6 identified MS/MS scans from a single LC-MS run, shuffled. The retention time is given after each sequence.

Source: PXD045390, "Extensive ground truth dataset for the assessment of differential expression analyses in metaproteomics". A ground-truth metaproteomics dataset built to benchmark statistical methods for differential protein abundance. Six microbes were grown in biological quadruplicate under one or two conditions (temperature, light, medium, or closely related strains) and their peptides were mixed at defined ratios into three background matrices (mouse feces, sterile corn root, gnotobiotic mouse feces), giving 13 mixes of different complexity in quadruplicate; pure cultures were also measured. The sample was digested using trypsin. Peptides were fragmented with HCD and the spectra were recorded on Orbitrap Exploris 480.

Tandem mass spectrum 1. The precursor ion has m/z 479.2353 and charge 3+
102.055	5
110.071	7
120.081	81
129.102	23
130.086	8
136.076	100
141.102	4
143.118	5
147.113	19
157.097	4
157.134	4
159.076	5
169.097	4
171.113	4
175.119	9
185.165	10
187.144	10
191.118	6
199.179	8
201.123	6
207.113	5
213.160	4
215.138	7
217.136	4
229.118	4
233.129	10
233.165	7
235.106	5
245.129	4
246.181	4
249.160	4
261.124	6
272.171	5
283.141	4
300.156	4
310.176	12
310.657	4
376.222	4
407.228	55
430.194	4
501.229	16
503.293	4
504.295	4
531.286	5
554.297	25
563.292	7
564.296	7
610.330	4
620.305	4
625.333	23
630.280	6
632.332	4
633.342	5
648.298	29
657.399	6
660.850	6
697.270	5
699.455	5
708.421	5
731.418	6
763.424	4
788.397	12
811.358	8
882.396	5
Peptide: DGKEAFYAFPYK [firm]
Peak labels: imm. Y = 136.076; imm. F = 120.081; y3 = 407.228; b6 = 648.298; y4 = 554.297; y1-H2O = 129.102; y5 = 625.333; y1 = 147.113; b5 = 501.229; y6 = 788.397; y2 = 310.176; int PY-CO = 233.129; b7 = 811.358; y1-NH3 = 130.086; int PY = 261.124; int YA = 235.106; imm. E = 102.055; b8 = 882.396; int YA-CO = 207.113; b4 = 430.194; a6 = 620.305; int FP = 245.129; b3-H2O = 283.141
Recorded at 81.1 min

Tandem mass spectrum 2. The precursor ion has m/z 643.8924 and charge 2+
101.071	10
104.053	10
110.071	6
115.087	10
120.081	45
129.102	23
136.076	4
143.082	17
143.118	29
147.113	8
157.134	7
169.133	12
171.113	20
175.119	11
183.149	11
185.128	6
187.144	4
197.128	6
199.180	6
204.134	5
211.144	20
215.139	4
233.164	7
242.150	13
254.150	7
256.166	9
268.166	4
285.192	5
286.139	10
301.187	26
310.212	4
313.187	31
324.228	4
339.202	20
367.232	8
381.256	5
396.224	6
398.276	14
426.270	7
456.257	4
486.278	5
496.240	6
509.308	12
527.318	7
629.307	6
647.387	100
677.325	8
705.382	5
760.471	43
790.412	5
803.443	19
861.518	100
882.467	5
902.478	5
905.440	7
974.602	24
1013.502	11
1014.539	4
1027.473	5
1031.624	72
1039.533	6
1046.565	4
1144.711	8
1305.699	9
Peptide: AALGLTLPLYVR [firm]
Peak labels: y5 = 647.387; y7 = 861.518; y9 = 1031.624; y6 = 760.471; b4 = 313.187; y8 = 974.602; int LP = 211.144; b2 = 143.082; a5 = 398.276; int ALG = 242.150; b6-H2O = 509.308; y1 = 175.119; int LP-CO = 183.149; a2 = 115.087; b3 = 256.166; y10 = 1144.711; b6 = 527.318; int AL-CO = 157.134; b5 = 426.270; int AL = 185.128; int LT-H2O = 197.128; a4 = 285.192; imm. Y = 136.076; int LT = 215.139; int LT-CO = 187.144; int LPL = 324.228
Another precursor seems to contribute: AVDVKPGNTMPLQFIPVGSIIHNVEMKPGK [z=5] - y1 = 147.113; b2 = 171.113; y2 = 204.134; b3 = 286.139; y3 = 301.187; b9 = 882.467; y8 = 902.478; b10 = 1013.502; y9 = 1039.533
Recorded at 116.8 min

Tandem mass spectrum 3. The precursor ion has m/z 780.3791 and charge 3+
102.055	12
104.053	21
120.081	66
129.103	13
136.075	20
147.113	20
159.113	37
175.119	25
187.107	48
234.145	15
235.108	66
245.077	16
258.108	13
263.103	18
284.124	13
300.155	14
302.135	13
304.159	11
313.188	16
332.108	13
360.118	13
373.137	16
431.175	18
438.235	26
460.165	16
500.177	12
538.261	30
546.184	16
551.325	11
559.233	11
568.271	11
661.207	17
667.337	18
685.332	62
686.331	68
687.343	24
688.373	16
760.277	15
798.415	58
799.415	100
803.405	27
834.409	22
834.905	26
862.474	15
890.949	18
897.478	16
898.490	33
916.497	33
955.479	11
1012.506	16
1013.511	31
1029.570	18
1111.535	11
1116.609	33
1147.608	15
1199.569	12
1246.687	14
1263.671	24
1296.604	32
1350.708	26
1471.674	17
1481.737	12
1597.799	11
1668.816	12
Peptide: VSDEQLADMSFSLLDHIGFSK [firm]
Peak labels: imm. F = 120.081; b2 = 187.107; a2 = 159.113; y10 = 1116.609; y8 = 916.497; y8-H2O = 898.490; y7 = 803.405; y15++ 13C = 834.905; y12 = 1350.708; y4 = 438.235; y11 = 1263.671; y15++ = 834.409; imm. M = 104.053; y1 = 147.113; y9 = 1029.570; b4 = 431.175; y12-NH3++ = 667.337; y16++ = 890.949; int QLA = 313.188; int DEQ = 373.137; int SDEQ = 460.165; y6 = 688.373; y2 = 234.145; int LAD = 300.155; y1-H2O = 129.103; int SDE = 332.108; b3-H2O = 284.124; b3 = 302.135; imm. E = 102.055; y13 = 1481.737; y20-H2O++ = 1111.535; y5 = 551.325; b5 = 559.233
Recorded at 122.9 min

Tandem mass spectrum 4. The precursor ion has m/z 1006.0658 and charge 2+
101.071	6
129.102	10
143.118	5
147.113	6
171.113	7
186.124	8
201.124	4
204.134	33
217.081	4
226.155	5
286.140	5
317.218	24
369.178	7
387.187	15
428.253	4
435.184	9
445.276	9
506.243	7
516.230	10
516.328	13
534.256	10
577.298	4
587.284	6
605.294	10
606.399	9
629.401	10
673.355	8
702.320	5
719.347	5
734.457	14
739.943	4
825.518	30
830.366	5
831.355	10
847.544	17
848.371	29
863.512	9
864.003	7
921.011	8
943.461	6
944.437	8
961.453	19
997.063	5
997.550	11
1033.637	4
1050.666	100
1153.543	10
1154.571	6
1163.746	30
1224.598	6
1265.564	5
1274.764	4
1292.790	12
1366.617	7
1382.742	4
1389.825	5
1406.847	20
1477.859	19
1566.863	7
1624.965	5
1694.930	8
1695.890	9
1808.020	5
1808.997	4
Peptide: AVDTFANELPKPVLAQIGK [firm]
Peak labels: y10 = 1050.666; y2 = 204.134; y8 = 825.518; y11 = 1163.746; b8 = 848.371; y3 = 317.218; y13 = 1406.847; b9 = 961.453; y14 = 1477.859; b4 = 387.187; y12 = 1292.790; p-NH3++ = 997.550; y6 = 629.401; b6 = 605.294; b5 = 534.256; b8-NH3 = 831.355; y1-H2O = 129.102; int DTFA = 435.184; y16++ = 863.512; y4 = 445.276; int PKPVLA = 606.399; b9-NH3 = 944.437; b16 = 1694.930; y2-H2O = 186.124; y17++ = 921.011; b2 = 171.113; b15 = 1566.863; b4-H2O = 369.178; b9-H2O = 943.461; y1 = 147.113; b6-H2O = 587.284; imm. Q = 101.071; a2 = 143.118; b7 = 719.347; b8-H2O = 830.366; b17 = 1808.020; b3 = 286.140; p-H2O++ = 997.063; b7-NH3 = 702.320; y13-NH3 = 1389.825; int PK = 226.155; y15 = 1624.965; y4-NH3 = 428.253; y12-H2O = 1274.764; int DT = 217.081; a6 = 577.298; b13 = 1382.742; y10-NH3 = 1033.637
Recorded at 102.6 min

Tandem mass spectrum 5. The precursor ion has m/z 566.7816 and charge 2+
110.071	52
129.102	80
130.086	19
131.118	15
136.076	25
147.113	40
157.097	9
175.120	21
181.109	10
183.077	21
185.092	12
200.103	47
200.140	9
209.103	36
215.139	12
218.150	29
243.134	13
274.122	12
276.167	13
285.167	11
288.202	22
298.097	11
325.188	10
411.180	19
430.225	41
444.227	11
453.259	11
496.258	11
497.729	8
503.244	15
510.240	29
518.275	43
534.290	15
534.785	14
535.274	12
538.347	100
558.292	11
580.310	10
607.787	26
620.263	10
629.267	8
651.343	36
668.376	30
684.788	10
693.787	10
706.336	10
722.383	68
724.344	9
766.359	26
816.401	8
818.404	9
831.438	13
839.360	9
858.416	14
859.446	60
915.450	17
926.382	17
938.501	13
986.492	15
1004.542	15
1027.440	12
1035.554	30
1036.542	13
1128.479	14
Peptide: IC(cam)HAAYEIR [firm]
Peak labels: y6 = 722.383; y7 = 859.446; imm. H = 110.071; y7++ = 430.225; y5 = 651.343; y8++ = 510.240; imm. Y = 136.076; y2 = 288.202; y1 = 175.120; b3 = 411.180; b2 = 274.122; y4 = 580.310
Recorded at 42.3 min

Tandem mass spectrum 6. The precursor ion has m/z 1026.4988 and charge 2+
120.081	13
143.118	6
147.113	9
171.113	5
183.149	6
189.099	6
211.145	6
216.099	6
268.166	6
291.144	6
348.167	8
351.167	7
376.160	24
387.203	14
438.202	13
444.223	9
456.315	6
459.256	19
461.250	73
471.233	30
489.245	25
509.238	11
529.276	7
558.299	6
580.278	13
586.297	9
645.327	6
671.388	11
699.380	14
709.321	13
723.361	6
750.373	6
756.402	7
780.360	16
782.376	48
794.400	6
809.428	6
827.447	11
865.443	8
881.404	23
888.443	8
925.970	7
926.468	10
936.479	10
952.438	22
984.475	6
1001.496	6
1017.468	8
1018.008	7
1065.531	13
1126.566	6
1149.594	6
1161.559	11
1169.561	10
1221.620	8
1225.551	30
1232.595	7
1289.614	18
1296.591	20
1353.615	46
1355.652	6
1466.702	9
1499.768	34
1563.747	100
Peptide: GIGGGFPLGAC(cam)LATAEAASGM(ox)K [firm]
Peak labels: y16 = 1563.747; a6 = 461.250; y16++ = 782.376; y14 = 1353.615; b6-H2O = 471.233; y12 = 1225.551; b6 = 489.245; y9 = 881.404; y10 = 952.438; y13 = 1296.591; y14-CH4SO = 1289.614; y8 = 780.360; b8 = 699.380; y6 = 580.278; imm. F = 120.081; y7 = 709.321; y4 = 438.202; y11 = 1065.531; y12-CH4SO = 1161.559; b10 = 827.447; a8 = 671.388; y5 = 509.238; b7 = 586.297; y1 = 147.113; y15 = 1466.702; y10-CH4SO = 888.443; y3 = 351.167; y13-CH4SO = 1232.595; b9 = 756.402; a2 = 143.118; b10-H2O = 809.428; int PL-CO = 183.149; int PLG = 268.166; a7 = 558.299; int ASG = 216.099; int PL = 211.145; b2 = 171.113
Recorded at 110.4 min